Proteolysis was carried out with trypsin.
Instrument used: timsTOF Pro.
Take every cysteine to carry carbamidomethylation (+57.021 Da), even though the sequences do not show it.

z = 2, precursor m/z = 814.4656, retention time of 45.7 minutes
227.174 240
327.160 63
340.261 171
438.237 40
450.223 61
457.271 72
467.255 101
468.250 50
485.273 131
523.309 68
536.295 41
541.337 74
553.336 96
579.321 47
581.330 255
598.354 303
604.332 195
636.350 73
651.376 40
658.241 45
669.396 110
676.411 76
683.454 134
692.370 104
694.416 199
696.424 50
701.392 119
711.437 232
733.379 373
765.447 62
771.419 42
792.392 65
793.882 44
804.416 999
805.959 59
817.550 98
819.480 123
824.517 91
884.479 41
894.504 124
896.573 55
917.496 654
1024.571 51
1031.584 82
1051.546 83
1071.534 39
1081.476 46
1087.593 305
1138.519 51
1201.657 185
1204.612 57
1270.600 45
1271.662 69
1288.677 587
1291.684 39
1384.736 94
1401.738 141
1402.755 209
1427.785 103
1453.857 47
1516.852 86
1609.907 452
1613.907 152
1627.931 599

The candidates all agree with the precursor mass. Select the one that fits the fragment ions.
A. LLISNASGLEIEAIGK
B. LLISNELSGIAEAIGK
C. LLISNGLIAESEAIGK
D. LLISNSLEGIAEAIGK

Option C. Looking at matched b and y ions, we get 8 for A, 8 for B, 15 for C and 8 for D.

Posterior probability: 99%
Assigned peaks: 604.332 is y6, 733.379 is y7, 804.416 is y8, 917.496 is y9, 1087.593 is y11, 1201.657 is y12, 1288.677 is y13, 1401.738 is y14, 701.392 is y14^2, 227.174 is b2, 340.261 is b3, 541.337 is b5, 598.354 is b6, 711.437 is b7, 824.517 is b8, 1271.662 is y13-NH3, 1384.736 is y14-NH3, 692.370 is y14-H2O^2, 581.330 is b6-NH3, 694.416 is b7-NH3, 805.959 is precursor-NH3^2, 1627.931 is precursor